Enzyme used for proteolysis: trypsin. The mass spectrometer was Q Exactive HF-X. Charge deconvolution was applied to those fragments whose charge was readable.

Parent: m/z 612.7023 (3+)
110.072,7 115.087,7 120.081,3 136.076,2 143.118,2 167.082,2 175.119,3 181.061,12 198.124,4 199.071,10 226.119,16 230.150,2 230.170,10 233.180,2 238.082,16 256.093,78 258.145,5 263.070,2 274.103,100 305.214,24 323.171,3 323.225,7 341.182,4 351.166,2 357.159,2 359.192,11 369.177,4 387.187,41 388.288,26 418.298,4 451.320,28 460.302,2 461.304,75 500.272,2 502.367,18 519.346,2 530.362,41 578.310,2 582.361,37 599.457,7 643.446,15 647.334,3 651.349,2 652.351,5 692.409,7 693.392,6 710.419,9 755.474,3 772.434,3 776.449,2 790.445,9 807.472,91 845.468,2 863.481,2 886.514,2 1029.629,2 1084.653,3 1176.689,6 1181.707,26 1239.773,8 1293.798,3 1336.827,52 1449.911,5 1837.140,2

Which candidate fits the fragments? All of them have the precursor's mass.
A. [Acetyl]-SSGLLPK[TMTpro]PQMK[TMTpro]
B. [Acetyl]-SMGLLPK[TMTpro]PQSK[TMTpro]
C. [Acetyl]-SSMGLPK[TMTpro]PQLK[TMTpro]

Option A: [Acetyl]-SSGLLPK[TMTpro]PQMK[TMTpro]. Looking at matched b and y ions, we get 12 for A, 2 for B and 2 for C.

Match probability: 0.99
Peak identities:
198.124  internal-PQ-CO
199.071  b2-H2O
226.119  internal-PQ
256.093  b3-H2O
258.145  internal-SGL
274.103  b3
305.214  intact tag
357.159  internal-PQM
359.192  a4
369.177  b4-H2O
387.187  b4
451.320  y1
500.272  b5
502.367  internal-PK[TMTpro]-CO
530.362  internal-PK[TMTpro]
582.361  y2
643.446  internal-LPK[TMTpro]
692.409  y3-H2O
693.392  b10²⁺
710.419  y3
755.474  internal-PK[TMTpro]PQ
790.445  y4-NH3
807.472  y4
886.514  internal-PK[TMTpro]PQM
1029.629  b7
1239.773  y5
1336.827  y6
1449.911  y7